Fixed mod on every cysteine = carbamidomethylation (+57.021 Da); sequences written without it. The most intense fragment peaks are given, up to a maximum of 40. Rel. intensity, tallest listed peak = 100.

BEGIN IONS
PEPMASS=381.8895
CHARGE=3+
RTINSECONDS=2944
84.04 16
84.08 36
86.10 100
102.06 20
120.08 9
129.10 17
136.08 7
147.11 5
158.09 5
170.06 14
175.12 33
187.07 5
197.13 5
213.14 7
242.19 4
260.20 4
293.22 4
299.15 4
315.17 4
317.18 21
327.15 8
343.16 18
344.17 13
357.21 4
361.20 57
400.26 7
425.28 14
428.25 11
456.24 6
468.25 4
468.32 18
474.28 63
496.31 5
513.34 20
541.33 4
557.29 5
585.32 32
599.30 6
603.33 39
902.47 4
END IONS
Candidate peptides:
* LKDALELWR (firm, 99%)
Chemical formula: C53H86N14O14
Theoretical neutral mass: 1142.6448 Da
Precursor mass error: +1.6 ppm
Explained intensity: 72%
Bond coverage: 7 of 8
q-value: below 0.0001
Source protein: Nuclease SbcCD subunit C (sbcC, A0AAE6M7S3)
Position in protein: 423-431
Observed mass: 1142.647 Da
Order taken from the database: L1-K2
What each peak is: 84.04: Imm-E-18; 84.08: Imm-K-17; 86.10: Imm-L/I; 102.06: Imm-E; 158.09: y1-17; 175.12: y1; 187.07: internal DA; 242.19: b2; 315.17: internal KDA; 344.17: y2-17; 357.21: b3; 361.20: y2; 400.26: a4; 428.25: b4; 474.28: y3; 513.34: a5; 541.33: b5; 585.32: y4-18; 603.33: y4; 902.47: y7

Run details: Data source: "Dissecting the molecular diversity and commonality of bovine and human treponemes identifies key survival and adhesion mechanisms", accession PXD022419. Sample conditions: organism: Treponema phagedenis; material: cell pellet. Proteins were proteolysed with trypsin. The experiment used Q Exactive as its mass spectrometer.